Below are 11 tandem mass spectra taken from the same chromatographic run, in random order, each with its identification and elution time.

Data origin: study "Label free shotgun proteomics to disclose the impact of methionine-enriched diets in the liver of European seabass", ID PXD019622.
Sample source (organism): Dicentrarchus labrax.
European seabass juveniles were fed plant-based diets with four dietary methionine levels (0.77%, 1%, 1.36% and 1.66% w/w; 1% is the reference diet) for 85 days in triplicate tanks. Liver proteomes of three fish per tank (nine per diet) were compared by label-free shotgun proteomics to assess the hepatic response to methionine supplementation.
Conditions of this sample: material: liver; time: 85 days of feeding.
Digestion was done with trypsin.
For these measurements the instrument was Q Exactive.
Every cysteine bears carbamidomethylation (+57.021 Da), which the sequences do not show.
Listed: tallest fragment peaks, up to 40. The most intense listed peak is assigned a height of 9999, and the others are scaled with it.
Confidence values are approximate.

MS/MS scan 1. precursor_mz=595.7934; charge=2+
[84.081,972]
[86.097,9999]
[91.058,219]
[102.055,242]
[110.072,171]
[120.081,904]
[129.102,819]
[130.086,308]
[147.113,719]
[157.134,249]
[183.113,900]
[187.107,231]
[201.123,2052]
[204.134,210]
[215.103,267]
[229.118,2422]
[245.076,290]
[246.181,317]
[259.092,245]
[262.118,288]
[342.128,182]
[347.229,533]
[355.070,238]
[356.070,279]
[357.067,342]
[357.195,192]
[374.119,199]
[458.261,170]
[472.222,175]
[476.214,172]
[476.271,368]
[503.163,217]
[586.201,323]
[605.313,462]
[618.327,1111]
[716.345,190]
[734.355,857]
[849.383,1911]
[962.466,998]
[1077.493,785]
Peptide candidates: {"IDIDEEETVK": "99%"}
Assignments:
[84.081,972] [immonium K-NH3]
[86.097,9999] [immonium L/I]
[91.058,219] [?]
[102.055,242] [immonium E]
[110.072,171] [?]
[120.081,904] [?]
[129.102,819] [y1-H2O]
[130.086,308] [y1-NH3]
[147.113,719] [y1]
[157.134,249] [?]
[183.113,900] [?]
[187.107,231] [?]
[201.123,2052] [a2]
[204.134,210] [?]
[215.103,267] [?]
[229.118,2422] [b2]
[245.076,290] [internal DE]
[246.181,317] [y2]
[259.092,245] [internal EE]
[262.118,288] [?]
[342.128,182] [?]
[347.229,533] [y3]
[355.070,238] [?]
[356.070,279] [?]
[357.067,342] [?]
[357.195,192] [?]
[374.119,199] [internal DEE]
[458.261,170] [y4-H2O]
[472.222,175] [?]
[476.214,172] [?]
[476.271,368] [y4]
[503.163,217] [internal DEEE]
[586.201,323] [?]
[605.313,462] [y5]
[618.327,1111] [?]
[716.345,190] [y6-H2O]
[734.355,857] [y6]
[849.383,1911] [y7]
[962.466,998] [y8]
[1077.493,785] [y9]
Eluted at 47.0 min

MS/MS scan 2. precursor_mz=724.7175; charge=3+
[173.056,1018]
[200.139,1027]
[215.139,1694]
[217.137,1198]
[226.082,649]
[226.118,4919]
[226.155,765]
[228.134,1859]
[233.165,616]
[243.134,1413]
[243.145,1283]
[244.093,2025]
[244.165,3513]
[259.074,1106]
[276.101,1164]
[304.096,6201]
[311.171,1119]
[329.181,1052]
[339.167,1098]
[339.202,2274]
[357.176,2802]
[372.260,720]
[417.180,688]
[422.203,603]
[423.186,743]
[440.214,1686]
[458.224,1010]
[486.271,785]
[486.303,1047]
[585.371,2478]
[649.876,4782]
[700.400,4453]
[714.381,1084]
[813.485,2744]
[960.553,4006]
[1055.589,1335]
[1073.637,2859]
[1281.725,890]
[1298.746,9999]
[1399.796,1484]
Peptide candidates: {"DGMLENLTPQLFLDVNKPK": "99%"}
Assignments:
[173.056,1018] [b2]
[200.139,1027] [internal NL-CO]
[215.139,1694] [internal LT]
[217.137,1198] [?]
[226.082,649] [internal EN-H2O]
[226.118,4919] [internal PQ]
[226.155,765] [y2-H2O]
[228.134,1859] [internal NL]
[233.165,616] [?]
[243.134,1413] [internal LE]
[243.145,1283] [internal NK]
[244.093,2025] [internal EN]
[244.165,3513] [y2]
[259.074,1106] [?]
[276.101,1164] [a3]
[304.096,6201] [b3]
[311.171,1119] [internal NLT-H2O]
[329.181,1052] [internal NLT]
[339.167,1098] [internal LEN-H2O]
[339.202,2274] [internal PQL]
[357.176,2802] [internal LEN]
[372.260,720] [y3]
[417.180,688] [b4]
[422.203,603] [?]
[423.186,743] [?]
[440.214,1686] [?]
[458.224,1010] [internal ENLT]
[486.271,785] [internal PQLF]
[486.303,1047] [y4]
[585.371,2478] [y5]
[649.876,4782] [y11(2+)]
[700.400,4453] [y6]
[714.381,1084] [internal PQLFLD]
[813.485,2744] [y7]
[960.553,4006] [y8]
[1055.589,1335] [?]
[1073.637,2859] [y9]
[1281.725,890] [y11-NH3]
[1298.746,9999] [y11]
[1399.796,1484] [y12]
Eluted at 135.9 min

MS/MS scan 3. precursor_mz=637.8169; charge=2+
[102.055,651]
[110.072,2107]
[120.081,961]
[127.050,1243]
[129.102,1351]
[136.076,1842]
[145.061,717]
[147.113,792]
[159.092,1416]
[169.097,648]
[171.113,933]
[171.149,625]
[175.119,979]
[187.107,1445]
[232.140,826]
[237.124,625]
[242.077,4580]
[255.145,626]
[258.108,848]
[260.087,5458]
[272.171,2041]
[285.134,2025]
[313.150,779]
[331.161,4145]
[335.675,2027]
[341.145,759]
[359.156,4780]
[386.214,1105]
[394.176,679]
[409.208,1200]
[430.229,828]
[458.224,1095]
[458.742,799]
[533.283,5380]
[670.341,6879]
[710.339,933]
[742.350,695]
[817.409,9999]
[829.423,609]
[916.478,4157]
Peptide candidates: {"GSDVVFHFNPR": "99%"}
Assignments:
[102.055,651] [?]
[110.072,2107] [immonium H]
[120.081,961] [immonium F]
[127.050,1243] [b2-H2O]
[129.102,1351] [?]
[136.076,1842] [?]
[145.061,717] [b2]
[147.113,792] [?]
[159.092,1416] [?]
[169.097,648] [?]
[171.113,933] [?]
[171.149,625] [?]
[175.119,979] [y1]
[187.107,1445] [?]
[232.140,826] [?]
[237.124,625] [?]
[242.077,4580] [b3-H2O]
[255.145,626] [y2-NH3]
[258.108,848] [?]
[260.087,5458] [b3]
[272.171,2041] [y2]
[285.134,2025] [internal FH]
[313.150,779] [?]
[331.161,4145] [a4]
[335.675,2027] [y5(2+)]
[341.145,759] [b4-H2O]
[359.156,4780] [b4]
[386.214,1105] [y3]
[394.176,679] [?]
[409.208,1200] [y6(2+)]
[430.229,828] [a5]
[458.224,1095] [b5]
[458.742,799] [y7(2+)]
[533.283,5380] [y4]
[670.341,6879] [y5]
[710.339,933] [?]
[742.350,695] [b7]
[817.409,9999] [y6]
[829.423,609] [?]
[916.478,4157] [y7]
Eluted at 57.6 min

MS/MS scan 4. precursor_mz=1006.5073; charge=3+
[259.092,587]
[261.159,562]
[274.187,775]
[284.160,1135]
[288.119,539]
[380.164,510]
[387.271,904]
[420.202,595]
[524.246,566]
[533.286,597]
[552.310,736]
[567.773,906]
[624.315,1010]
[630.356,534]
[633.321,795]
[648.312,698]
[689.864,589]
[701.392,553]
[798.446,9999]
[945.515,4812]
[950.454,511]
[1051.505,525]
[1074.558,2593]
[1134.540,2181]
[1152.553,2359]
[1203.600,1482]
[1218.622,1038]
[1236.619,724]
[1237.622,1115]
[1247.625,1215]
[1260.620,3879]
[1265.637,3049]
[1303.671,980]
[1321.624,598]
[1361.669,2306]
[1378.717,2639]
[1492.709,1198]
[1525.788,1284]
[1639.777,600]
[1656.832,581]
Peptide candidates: {"LLTSHPDADTTIIFMTGEEFPANEIVR": "99%"}
Assignments:
[259.092,587] [internal EE]
[261.159,562] [internal IF]
[274.187,775] [y2]
[284.160,1135] [?]
[288.119,539] [internal ADT]
[380.164,510] [internal FMT]
[387.271,904] [y3]
[420.202,595] [?]
[524.246,566] [?]
[533.286,597] [?]
[552.310,736] [b5]
[567.773,906] [b11-H2O(2+)]
[624.315,1010] [b12-H2O(2+)]
[630.356,534] [y5]
[633.321,795] [b12(2+)]
[648.312,698] [?]
[689.864,589] [b13(2+)]
[701.392,553] [y6]
[798.446,9999] [y7]
[945.515,4812] [y8]
[950.454,511] [b9]
[1051.505,525] [b10]
[1074.558,2593] [y9]
[1134.540,2181] [b11-H2O]
[1152.553,2359] [b11]
[1203.600,1482] [y10]
[1218.622,1038] [?]
[1236.619,724] [?]
[1237.622,1115] [?]
[1247.625,1215] [b12-H2O]
[1260.620,3879] [y11]
[1265.637,3049] [b12]
[1303.671,980] [?]
[1321.624,598] [?]
[1361.669,2306] [y12]
[1378.717,2639] [b13]
[1492.709,1198] [y13]
[1525.788,1284] [b14]
[1639.777,600] [y14]
[1656.832,581] [b15]
Eluted at 134.1 min

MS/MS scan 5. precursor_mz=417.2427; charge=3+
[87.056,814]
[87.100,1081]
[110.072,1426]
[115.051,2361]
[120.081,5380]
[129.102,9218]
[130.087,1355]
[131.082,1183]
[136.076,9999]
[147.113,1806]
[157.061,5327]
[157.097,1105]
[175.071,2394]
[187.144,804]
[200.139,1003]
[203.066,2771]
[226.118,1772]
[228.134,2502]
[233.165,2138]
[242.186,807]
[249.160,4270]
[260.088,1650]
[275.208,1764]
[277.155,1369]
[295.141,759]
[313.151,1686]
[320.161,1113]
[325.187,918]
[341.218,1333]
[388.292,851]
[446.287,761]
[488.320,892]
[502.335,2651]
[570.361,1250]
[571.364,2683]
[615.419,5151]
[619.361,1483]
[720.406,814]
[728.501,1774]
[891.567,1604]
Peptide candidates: {"SDGVYIINLKK": "99%"}
Assignments:
[87.056,814] [immonium N]
[87.100,1081] [?]
[110.072,1426] [?]
[115.051,2361] [?]
[120.081,5380] [?]
[129.102,9218] [y1-H2O]
[130.087,1355] [y1-NH3]
[131.082,1183] [?]
[136.076,9999] [immonium Y]
[147.113,1806] [y1]
[157.061,5327] [?]
[157.097,1105] [?]
[175.071,2394] [a2]
[187.144,804] [?]
[200.139,1003] [?]
[203.066,2771] [b2]
[226.118,1772] [?]
[228.134,2502] [?]
[233.165,2138] [?]
[242.186,807] [?]
[249.160,4270] [?]
[260.088,1650] [b3]
[275.208,1764] [y2]
[277.155,1369] [?]
[295.141,759] [?]
[313.151,1686] [?]
[320.161,1113] [internal GVY]
[325.187,918] [?]
[341.218,1333] [internal IIN]
[388.292,851] [y3]
[446.287,761] [y7(2+)]
[488.320,892] [?]
[502.335,2651] [y4]
[570.361,1250] [?]
[571.364,2683] [?]
[615.419,5151] [y5]
[619.361,1483] [?]
[720.406,814] [?]
[728.501,1774] [y6]
[891.567,1604] [y7]
Eluted at 57.2 min

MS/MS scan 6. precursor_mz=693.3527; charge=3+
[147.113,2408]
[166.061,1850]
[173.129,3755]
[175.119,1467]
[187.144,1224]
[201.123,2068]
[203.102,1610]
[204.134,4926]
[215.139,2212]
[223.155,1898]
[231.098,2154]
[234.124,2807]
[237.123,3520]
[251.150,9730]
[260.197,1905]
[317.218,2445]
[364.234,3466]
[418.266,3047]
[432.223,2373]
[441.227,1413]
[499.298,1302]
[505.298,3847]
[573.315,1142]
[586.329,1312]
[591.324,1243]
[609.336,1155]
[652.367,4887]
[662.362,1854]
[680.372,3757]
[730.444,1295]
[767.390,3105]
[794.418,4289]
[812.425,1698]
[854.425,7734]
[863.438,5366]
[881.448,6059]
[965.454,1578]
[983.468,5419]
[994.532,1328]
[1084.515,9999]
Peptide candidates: {"LHLGSTANSLTESDFSTLGK": "99%"}
Assignments:
[147.113,2408] [y1]
[166.061,1850] [?]
[173.129,3755] [?]
[175.119,1467] [?]
[187.144,1224] [internal LT-CO]
[201.123,2068] [y4-NH3(2+)]
[203.102,1610] [internal TE-CO]
[204.134,4926] [y2]
[215.139,2212] [internal LT]
[223.155,1898] [a2]
[231.098,2154] [internal TE]
[234.124,2807] [?]
[237.123,3520] [?]
[251.150,9730] [b2]
[260.197,1905] [?]
[317.218,2445] [y3]
[364.234,3466] [b3]
[418.266,3047] [y4]
[432.223,2373] [b9-H2O(2+)]
[441.227,1413] [b9(2+)]
[499.298,1302] [?]
[505.298,3847] [y5]
[573.315,1142] [?]
[586.329,1312] [?]
[591.324,1243] [b6-H2O]
[609.336,1155] [b6]
[652.367,4887] [y6]
[662.362,1854] [b7-H2O]
[680.372,3757] [b7]
[730.444,1295] [?]
[767.390,3105] [y7]
[794.418,4289] [b8]
[812.425,1698] [?]
[854.425,7734] [y8]
[863.438,5366] [b9-H2O]
[881.448,6059] [b9]
[965.454,1578] [y9-H2O]
[983.468,5419] [y9]
[994.532,1328] [b10]
[1084.515,9999] [y10]
Eluted at 84.0 min

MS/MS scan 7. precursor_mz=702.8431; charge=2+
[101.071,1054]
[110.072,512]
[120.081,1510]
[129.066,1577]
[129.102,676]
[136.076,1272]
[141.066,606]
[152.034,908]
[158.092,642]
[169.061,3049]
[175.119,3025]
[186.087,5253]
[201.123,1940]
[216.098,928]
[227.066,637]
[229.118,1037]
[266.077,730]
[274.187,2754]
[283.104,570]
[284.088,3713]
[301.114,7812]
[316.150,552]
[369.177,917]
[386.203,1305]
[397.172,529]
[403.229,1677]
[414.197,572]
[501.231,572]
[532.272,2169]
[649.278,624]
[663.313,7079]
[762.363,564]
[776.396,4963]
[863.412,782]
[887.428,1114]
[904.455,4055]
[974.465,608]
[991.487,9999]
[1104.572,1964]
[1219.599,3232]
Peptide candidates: {"GQDLSQIMEEVR": "99%"}
Assignments:
[101.071,1054] [immonium Q]
[110.072,512] [?]
[120.081,1510] [?]
[129.066,1577] [?]
[129.102,676] [?]
[136.076,1272] [?]
[141.066,606] [?]
[152.034,908] [?]
[158.092,642] [a2]
[169.061,3049] [b2-NH3]
[175.119,3025] [y1]
[186.087,5253] [b2]
[201.123,1940] [internal LS]
[216.098,928] [internal SQ]
[227.066,637] [?]
[229.118,1037] [internal DL]
[266.077,730] [?]
[274.187,2754] [y2]
[283.104,570] [b3-H2O]
[284.088,3713] [b3-NH3]
[301.114,7812] [b3]
[316.150,552] [internal DLS]
[369.177,917] [?]
[386.203,1305] [y3-NH3]
[397.172,529] [b4-NH3]
[403.229,1677] [y3]
[414.197,572] [b4]
[501.231,572] [b5]
[532.272,2169] [y4]
[649.278,624] [?]
[663.313,7079] [y5]
[762.363,564] [?]
[776.396,4963] [y6]
[863.412,782] [?]
[887.428,1114] [y7-NH3]
[904.455,4055] [y7]
[974.465,608] [y8-NH3]
[991.487,9999] [y8]
[1104.572,1964] [y9]
[1219.599,3232] [y10]
Eluted at 99.2 min

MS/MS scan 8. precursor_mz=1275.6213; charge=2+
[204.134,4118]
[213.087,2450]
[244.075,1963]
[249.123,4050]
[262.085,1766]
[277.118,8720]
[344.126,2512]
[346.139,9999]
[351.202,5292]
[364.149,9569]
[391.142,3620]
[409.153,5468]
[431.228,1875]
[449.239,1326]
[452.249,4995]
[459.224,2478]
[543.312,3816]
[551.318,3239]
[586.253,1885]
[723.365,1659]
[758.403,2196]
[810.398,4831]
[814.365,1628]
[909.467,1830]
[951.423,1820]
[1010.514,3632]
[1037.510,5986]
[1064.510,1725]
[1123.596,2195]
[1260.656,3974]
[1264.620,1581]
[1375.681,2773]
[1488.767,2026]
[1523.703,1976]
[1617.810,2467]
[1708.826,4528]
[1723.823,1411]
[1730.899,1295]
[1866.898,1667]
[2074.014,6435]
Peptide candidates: {"FESIPDMLELDHLTVSGDVTFGK": "99%"}
Assignments:
[204.134,4118] [y2]
[213.087,2450] [internal PD]
[244.075,1963] [?]
[249.123,4050] [a2]
[262.085,1766] [?]
[277.118,8720] [b2]
[344.126,2512] [internal PDM]
[346.139,9999] [b3-H2O]
[351.202,5292] [y3]
[364.149,9569] [b3]
[391.142,3620] [?]
[409.153,5468] [?]
[431.228,1875] [?]
[449.239,1326] [?]
[452.249,4995] [y4]
[459.224,2478] [b4-H2O]
[543.312,3816] [?]
[551.318,3239] [y5]
[586.253,1885] [internal PDMLE]
[723.365,1659] [y7]
[758.403,2196] [?]
[810.398,4831] [y8]
[814.365,1628] [?]
[909.467,1830] [y9]
[951.423,1820] [?]
[1010.514,3632] [y10]
[1037.510,5986] [y19(2+)]
[1064.510,1725] [?]
[1123.596,2195] [y11]
[1260.656,3974] [y12]
[1264.620,1581] [?]
[1375.681,2773] [y13]
[1488.767,2026] [y14]
[1523.703,1976] [?]
[1617.810,2467] [y15]
[1708.826,4528] [?]
[1723.823,1411] [?]
[1730.899,1295] [y16]
[1866.898,1667] [b17-H2O]
[2074.014,6435] [y19]
Eluted at 142.9 min

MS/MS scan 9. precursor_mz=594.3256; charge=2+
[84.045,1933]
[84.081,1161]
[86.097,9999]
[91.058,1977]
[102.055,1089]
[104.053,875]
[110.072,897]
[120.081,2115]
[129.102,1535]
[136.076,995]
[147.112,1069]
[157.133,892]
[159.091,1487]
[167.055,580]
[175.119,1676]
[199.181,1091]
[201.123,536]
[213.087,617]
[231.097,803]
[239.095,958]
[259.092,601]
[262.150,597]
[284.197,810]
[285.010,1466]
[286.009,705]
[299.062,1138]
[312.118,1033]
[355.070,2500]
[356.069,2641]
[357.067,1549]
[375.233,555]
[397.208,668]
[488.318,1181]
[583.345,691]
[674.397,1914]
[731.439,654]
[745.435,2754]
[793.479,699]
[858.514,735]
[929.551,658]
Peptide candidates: {"EEAIAWLLSR": "99%"}
Assignments:
[84.045,1933] [immonium E-H2O]
[84.081,1161] [?]
[86.097,9999] [immonium L/I]
[91.058,1977] [?]
[102.055,1089] [a1]
[104.053,875] [?]
[110.072,897] [?]
[120.081,2115] [?]
[129.102,1535] [?]
[136.076,995] [?]
[147.112,1069] [?]
[157.133,892] [?]
[159.091,1487] [immonium W]
[167.055,580] [?]
[175.119,1676] [y1]
[199.181,1091] [?]
[201.123,536] [internal LS]
[213.087,617] [?]
[231.097,803] [a2]
[239.095,958] [?]
[259.092,601] [b2]
[262.150,597] [y2]
[284.197,810] [?]
[285.010,1466] [?]
[286.009,705] [?]
[299.062,1138] [?]
[312.118,1033] [b3-H2O]
[355.070,2500] [?]
[356.069,2641] [?]
[357.067,1549] [?]
[375.233,555] [y3]
[397.208,668] [?]
[488.318,1181] [y4]
[583.345,691] [?]
[674.397,1914] [y5]
[731.439,654] [?]
[745.435,2754] [y6]
[793.479,699] [?]
[858.514,735] [y7]
[929.551,658] [y8]
Eluted at 125.7 min

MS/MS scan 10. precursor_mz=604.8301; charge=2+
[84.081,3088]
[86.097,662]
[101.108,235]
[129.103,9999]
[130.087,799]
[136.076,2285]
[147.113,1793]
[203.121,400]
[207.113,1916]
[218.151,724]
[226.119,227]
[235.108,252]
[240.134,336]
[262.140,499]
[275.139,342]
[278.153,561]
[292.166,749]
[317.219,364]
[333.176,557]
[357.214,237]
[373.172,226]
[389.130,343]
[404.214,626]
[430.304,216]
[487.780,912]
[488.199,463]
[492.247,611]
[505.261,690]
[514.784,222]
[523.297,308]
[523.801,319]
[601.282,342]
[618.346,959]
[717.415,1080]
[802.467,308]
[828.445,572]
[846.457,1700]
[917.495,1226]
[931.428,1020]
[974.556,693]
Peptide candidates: {"AYKEVLTAADK": "99%"}
Assignments:
[84.081,3088] [immonium K-NH3]
[86.097,662] [immonium L/I]
[101.108,235] [immonium K]
[129.103,9999] [y1-H2O]
[130.087,799] [y1-NH3]
[136.076,2285] [immonium Y]
[147.113,1793] [y1]
[203.121,400] [?]
[207.113,1916] [a2]
[218.151,724] [?]
[226.119,227] [?]
[235.108,252] [b2]
[240.134,336] [?]
[262.140,499] [y2]
[275.139,342] [?]
[278.153,561] [?]
[292.166,749] [internal YK]
[317.219,364] [?]
[333.176,557] [y3]
[357.214,237] [internal KEV]
[373.172,226] [?]
[389.130,343] [?]
[404.214,626] [y4]
[430.304,216] [?]
[487.780,912] [y9(2+)]
[488.199,463] [?]
[492.247,611] [b4]
[505.261,690] [y5]
[514.784,222] [?]
[523.297,308] [?]
[523.801,319] [?]
[601.282,342] [?]
[618.346,959] [y6]
[717.415,1080] [y7]
[802.467,308] [?]
[828.445,572] [y8-H2O]
[846.457,1700] [y8]
[917.495,1226] [?]
[931.428,1020] [?]
[974.556,693] [y9]
Eluted at 26.0 min

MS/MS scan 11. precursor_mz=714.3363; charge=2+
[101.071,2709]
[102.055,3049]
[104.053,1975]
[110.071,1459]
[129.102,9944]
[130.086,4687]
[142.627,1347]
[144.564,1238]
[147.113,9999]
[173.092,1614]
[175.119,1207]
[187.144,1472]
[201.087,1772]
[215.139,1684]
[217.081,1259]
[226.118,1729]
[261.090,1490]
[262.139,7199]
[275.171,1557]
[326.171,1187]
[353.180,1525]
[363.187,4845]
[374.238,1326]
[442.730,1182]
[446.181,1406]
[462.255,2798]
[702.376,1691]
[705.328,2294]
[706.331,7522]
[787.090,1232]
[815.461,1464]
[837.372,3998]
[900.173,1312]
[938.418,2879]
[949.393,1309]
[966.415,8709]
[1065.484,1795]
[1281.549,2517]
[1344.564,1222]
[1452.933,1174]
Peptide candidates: {"RCEFIMEVTDK": "99%"}
Assignments:
[101.071,2709] [?]
[102.055,3049] [immonium E]
[104.053,1975] [immonium M]
[110.071,1459] [?]
[129.102,9944] [y1-H2O]
[130.086,4687] [y1-NH3]
[142.627,1347] [?]
[144.564,1238] [?]
[147.113,9999] [y1]
[173.092,1614] [?]
[175.119,1207] [?]
[187.144,1472] [?]
[201.087,1772] [?]
[215.139,1684] [?]
[217.081,1259] [internal TD]
[226.118,1729] [?]
[261.090,1490] [internal ME]
[262.139,7199] [y2]
[275.171,1557] [?]
[326.171,1187] [?]
[353.180,1525] [?]
[363.187,4845] [y3]
[374.238,1326] [?]
[442.730,1182] [?]
[446.181,1406] [b3]
[462.255,2798] [y4]
[702.376,1691] [?]
[705.328,2294] [prec-H2O(2+)]
[706.331,7522] [b5]
[787.090,1232] [?]
[815.461,1464] [?]
[837.372,3998] [b6]
[900.173,1312] [?]
[938.418,2879] [a7]
[949.393,1309] [b7-NH3]
[966.415,8709] [b7]
[1065.484,1795] [b8]
[1281.549,2517] [b10]
[1344.564,1222] [?]
[1452.933,1174] [?]
Eluted at 59.1 min